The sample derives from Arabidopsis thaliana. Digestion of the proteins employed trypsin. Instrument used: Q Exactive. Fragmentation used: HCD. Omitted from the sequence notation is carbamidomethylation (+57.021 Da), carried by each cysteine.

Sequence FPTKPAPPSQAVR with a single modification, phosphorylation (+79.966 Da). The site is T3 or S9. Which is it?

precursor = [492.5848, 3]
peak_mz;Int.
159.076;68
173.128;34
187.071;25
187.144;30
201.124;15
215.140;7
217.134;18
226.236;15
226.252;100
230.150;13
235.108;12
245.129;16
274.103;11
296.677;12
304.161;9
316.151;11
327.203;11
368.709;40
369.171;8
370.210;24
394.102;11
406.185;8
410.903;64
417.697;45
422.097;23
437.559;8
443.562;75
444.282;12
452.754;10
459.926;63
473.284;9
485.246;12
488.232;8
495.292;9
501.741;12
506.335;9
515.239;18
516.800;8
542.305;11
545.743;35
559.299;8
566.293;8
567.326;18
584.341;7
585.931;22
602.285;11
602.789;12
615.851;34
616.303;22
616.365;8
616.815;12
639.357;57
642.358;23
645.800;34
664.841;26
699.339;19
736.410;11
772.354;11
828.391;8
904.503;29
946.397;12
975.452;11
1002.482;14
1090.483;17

The ion evidence from b7++ at 370.210, y7++ at 417.697 and b6 at 642.358 matches a modified S9 and not a modification on T3. Result: site S9, FPTKPAPPS[Phospho]QAVR.

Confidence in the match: 0.99
Fragment assignments: 217.134 a2; 245.129 b2; 327.203 PTK internal; 368.709 y7-H3PO4++; 369.171 y6++; 370.210 b7++; 417.697 y7++; 443.562 y12+++; 452.754 y9-H3PO4++; 459.926 precursor-H3PO4+++; 473.284 y4; 495.292 PTKPA internal; 501.741 y9++; 516.800 y10-H3PO4++; 542.305 y5-H3PO4; 567.326 y11-H3PO4++; 615.851 y12-H3PO4++; 639.357 y6-H3PO4; 642.358 b6; 664.841 y12++; 736.410 y7-H3PO4; 904.503 y9-H3PO4; 1002.482 y9